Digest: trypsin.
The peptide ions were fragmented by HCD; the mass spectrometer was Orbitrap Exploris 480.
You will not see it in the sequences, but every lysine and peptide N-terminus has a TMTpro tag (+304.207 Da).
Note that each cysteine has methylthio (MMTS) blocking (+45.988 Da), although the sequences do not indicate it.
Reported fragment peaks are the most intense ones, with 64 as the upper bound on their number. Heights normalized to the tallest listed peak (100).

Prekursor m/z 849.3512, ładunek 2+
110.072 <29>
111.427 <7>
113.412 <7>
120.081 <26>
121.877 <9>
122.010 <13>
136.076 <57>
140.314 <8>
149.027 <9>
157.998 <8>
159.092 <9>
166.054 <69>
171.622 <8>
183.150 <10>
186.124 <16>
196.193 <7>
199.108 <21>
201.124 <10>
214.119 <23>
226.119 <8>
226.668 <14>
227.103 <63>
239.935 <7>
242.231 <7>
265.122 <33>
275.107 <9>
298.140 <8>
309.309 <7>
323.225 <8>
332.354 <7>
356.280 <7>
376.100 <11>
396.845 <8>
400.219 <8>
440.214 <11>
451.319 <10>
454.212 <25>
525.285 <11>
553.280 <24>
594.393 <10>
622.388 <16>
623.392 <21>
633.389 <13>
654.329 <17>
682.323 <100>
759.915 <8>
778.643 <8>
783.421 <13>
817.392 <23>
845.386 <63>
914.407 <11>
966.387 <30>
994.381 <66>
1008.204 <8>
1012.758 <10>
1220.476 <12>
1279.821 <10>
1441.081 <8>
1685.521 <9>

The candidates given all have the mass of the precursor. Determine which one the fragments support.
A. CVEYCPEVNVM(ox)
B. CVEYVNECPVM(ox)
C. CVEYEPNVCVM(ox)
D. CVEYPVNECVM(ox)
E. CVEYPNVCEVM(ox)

A fits best.

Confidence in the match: very high, 99%
Peaks accounted for:
| m/z | ion |
|---|---|
| 166.054 | y1 |
| 265.122 | y2 |
| 454.212 | b1 |
| 553.280 | b2 |
| 682.323 | b3 |
| 845.386 | b4 |
| 994.381 | b5 |
| 1220.476 | b7 |
| 201.124 | y2-CH4SO |
| 525.285 | a2 |
| 654.329 | a3 |
| 817.392 | a4 |
| 966.387 | a5 |
| 186.124 | internal VN-CO |
| 199.108 | internal PE-CO |
| 214.119 | internal VN |
| 227.103 | internal PE |
| 376.100 | internal CPE |
| 440.214 | internal PEVN |
| 136.076 | imm(Y) |